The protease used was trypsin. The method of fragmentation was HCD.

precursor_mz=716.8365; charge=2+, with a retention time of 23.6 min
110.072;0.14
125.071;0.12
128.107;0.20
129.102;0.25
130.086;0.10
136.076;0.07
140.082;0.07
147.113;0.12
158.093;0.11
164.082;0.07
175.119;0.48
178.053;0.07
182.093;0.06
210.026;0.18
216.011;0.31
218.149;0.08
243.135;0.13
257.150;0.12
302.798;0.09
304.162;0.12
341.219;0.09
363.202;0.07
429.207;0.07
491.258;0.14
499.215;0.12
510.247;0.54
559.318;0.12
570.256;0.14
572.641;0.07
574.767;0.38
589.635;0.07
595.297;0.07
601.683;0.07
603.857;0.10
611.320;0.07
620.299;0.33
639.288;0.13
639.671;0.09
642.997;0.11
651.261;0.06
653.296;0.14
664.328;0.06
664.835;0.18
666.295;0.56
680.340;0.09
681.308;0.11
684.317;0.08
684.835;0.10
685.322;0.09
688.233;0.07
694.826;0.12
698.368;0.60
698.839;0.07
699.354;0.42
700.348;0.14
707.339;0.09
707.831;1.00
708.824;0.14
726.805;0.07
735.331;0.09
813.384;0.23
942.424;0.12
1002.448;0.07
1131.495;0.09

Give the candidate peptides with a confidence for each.
(ac)-LEEQRDEQTSR
Match confidence: high

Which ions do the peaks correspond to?
a1 128.107, y1-NH3 158.093, y1 175.119, a2 257.150, y3 363.202, y4 491.258, y8++ 510.247, y9++ 574.767, y5 620.299, y10++ 639.288, b5-H2O 680.340, b5-NH3 681.308, precursor-H2O++ 707.831, y6 735.331, b6 813.384, b7 942.424, y8-NH3 1002.448, y9-NH3 1131.495

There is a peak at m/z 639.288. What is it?
Assignment for m/z 639.288: y10++, i.e. the last 10 residues (EEQRDEQTSR), charge 2+.

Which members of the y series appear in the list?
y1, y3, y4, y5, y6, y8, y9 and y10.

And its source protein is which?
Unconventional myosin-XVIIIa (Myo18a, Q9JMH9), residues 1176 to 1186.

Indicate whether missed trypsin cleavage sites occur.
Missed cleavages: 1; C-terminal to R5.